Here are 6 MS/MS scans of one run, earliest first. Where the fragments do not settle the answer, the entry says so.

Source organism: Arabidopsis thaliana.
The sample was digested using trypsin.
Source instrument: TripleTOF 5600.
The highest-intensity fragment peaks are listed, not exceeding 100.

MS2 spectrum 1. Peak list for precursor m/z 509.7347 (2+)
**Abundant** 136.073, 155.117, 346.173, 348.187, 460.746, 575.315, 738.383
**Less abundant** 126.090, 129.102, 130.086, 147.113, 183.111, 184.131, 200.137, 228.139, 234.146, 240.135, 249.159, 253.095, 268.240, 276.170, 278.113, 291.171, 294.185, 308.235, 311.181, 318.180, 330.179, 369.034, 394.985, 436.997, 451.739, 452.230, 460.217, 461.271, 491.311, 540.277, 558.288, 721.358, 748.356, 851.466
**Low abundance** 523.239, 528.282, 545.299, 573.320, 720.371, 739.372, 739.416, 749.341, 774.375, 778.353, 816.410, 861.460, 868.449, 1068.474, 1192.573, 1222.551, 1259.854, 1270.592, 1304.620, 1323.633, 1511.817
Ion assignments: 147.113: y1, 234.146: y2, 291.171: y3, 348.187: y4, 461.271: y5, 575.315: y6, 738.383: y7, 851.466: y8, 129.102: y1-H2O, 130.086: y1-NH3, 330.179: y4-H2O, 558.288: y6-NH3, 720.371: y7-H2O, 721.358: y7-NH3, 183.111: b2-H3PO4, 346.173: b3-H3PO4, 460.217: b4-H3PO4, 774.375: b8-H3PO4, 253.095: a2, 460.746: precursor-H3PO4^2, 278.113: internal YN, 136.073: immonium Y
Hits:
1. S(+79.97)LYNLGGSK | 0.99

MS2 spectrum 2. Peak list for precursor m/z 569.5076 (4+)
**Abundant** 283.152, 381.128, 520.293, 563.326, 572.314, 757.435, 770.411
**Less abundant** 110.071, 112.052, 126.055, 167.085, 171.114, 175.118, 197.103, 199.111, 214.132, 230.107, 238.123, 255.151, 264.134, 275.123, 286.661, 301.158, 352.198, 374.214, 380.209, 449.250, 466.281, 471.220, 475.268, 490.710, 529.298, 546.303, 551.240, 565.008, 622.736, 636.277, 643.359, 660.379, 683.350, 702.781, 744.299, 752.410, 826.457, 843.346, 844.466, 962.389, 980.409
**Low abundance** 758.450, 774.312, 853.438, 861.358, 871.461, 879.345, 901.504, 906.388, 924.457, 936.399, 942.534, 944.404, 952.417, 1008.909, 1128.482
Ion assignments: 175.118: y1, 374.214: y4, 475.268: y5, 572.314: y6, 286.661: y6^2, 770.411: y8, 871.461: y9, 636.277: b5, 702.781: b13^2, 752.410: y8-H2O, 853.438: y9-H2O, 879.345: b8-H2O, 980.409: b9-H3PO4, 490.710: b9-H3PO4^2, 622.736: b11-H2O^2, 744.299: b14-H2O^2, 843.346: b16-H2O^2, 197.103: a2, 565.008: precursor-H2O^4, 110.071: immonium H
Hits:
1. HSHHHSSST(+79.97)PSAATPTPTAGAR | 0.25
2. HSHHHS(+79.97)SSTPSAATPTPTAGAR | 0.20
3. HSHHHSS(+79.97)STPSAATPTPTAGAR | 0.15
4. HSHHHSSS(+79.97)TPSAATPTPTAGAR | 0.15
Positional isomers that this scan does not fully resolve.

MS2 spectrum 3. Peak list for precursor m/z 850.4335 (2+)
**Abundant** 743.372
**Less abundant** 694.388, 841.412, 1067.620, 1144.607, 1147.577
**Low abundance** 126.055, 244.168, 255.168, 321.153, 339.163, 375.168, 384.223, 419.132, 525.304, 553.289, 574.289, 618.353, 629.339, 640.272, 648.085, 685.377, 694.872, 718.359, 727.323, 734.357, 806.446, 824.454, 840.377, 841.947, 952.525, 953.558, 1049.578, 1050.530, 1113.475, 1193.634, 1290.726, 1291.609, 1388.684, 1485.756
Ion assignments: 244.168: y2, 640.272: y6, 840.377: y8, 1050.530: y10, 1147.577: y11, 574.289: y11^2, 1291.609: y13, 1388.684: y14, 1485.756: y15, 743.372: y15^2, 553.289: b6, 384.223: y4-H3PO4, 1049.578: y11-H3PO4, 525.304: y11-H3PO4^2, 1193.634: y13-H3PO4, 1290.726: y14-H3PO4, 694.388: y15-H3PO4^2, 734.357: y15-H2O^2
Hits:
1. LTPPGSPPILSASGT(+79.97)PK | 0.80
2. LTPPGSPPILSAS(+79.97)GTPK | 0.15
Positional isomers that this scan does not fully resolve.

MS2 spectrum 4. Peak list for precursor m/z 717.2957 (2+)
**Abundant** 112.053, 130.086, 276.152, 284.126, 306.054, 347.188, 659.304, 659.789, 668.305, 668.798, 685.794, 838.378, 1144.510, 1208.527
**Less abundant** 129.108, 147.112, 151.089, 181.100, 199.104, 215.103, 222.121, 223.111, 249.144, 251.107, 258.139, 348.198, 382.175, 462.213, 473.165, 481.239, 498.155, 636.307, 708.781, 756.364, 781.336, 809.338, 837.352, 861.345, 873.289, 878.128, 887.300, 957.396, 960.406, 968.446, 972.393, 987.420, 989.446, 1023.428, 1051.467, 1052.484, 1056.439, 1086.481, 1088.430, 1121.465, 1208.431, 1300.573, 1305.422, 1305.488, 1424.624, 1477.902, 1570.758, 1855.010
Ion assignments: 147.112: y1, 276.152: y2, 347.188: y3, 462.213: y4, 837.352: y7, 1051.467: y9, 1305.488: y11, 498.155: b4, 873.289: b7, 972.393: b8, 130.086: y1-NH3, 258.139: y2-H2O, 1121.465: y10-NH3, 668.305: precursor-H3PO4^2, 708.781: precursor-NH3^2
Hits:
1. KS(+79.97)SDVEM(+15.99)VDAEK | 0.60
2. KSS(+79.97)DVEM(+15.99)VDAEK | 0.35
Positional isomers that this scan does not fully resolve.

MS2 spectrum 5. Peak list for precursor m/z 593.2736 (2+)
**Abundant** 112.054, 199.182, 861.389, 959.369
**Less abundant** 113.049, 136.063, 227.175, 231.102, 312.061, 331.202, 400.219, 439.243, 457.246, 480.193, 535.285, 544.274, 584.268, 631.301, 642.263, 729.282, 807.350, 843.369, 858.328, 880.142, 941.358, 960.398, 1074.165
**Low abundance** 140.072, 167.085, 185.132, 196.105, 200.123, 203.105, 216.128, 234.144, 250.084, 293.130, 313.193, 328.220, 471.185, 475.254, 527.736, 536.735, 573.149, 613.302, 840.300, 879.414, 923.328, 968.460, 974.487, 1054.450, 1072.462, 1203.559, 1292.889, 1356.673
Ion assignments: 234.144: y2, 331.202: y3, 729.282: y7, 858.328: y8, 959.369: y9, 480.193: y9^2, 1072.462: y10, 536.735: y10^2, 227.175: b2, 328.220: b3, 313.193: y3-H2O, 400.219: y4-H3PO4, 457.246: y5-H3PO4, 544.274: y6-H3PO4, 631.301: y7-H3PO4, 840.300: y8-H2O, 861.389: y9-H3PO4, 941.358: y9-H2O, 471.185: y9-H2O^2, 974.487: y10-H3PO4, 1054.450: y10-H2O, 527.736: y10-H2O^2, 199.182: a2, 584.268: precursor-H2O^2, 312.061: internal SGS(+79.97)
Hits:
1. LITESSGS(+79.97)PSK | 0.90
2. LITESS(+79.97)GSPSK | 0.05
Positional isomers that this scan does not fully resolve.

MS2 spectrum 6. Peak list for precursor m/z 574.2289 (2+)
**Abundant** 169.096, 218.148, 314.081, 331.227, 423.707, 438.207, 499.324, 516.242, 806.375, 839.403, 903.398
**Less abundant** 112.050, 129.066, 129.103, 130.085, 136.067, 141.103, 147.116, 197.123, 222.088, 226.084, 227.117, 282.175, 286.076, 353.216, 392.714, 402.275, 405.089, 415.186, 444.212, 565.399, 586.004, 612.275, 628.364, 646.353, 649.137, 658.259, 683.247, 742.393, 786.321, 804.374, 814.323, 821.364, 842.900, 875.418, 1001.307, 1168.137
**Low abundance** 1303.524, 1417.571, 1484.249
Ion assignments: 147.116: y1, 218.148: y2, 402.275: y4, 499.324: y5, 646.353: y6, 806.375: y7, 649.137: b5, 129.103: y1-H2O, 130.085: y1-NH3, 742.393: y7-CH4SO, 875.418: y8-H3PO4, 438.207: y8-H3PO4^2, 314.081: a3, 353.216: internal PALA
Hits:
1. SSS(+79.97)C(+57.02)M(+15.99)PALAK | 0.80
2. SS(+79.97)SC(+57.02)M(+15.99)PALAK | 0.15
3. S(+79.97)SSC(+57.02)M(+15.99)PALAK | 0.05
Positional isomers that this scan does not fully resolve.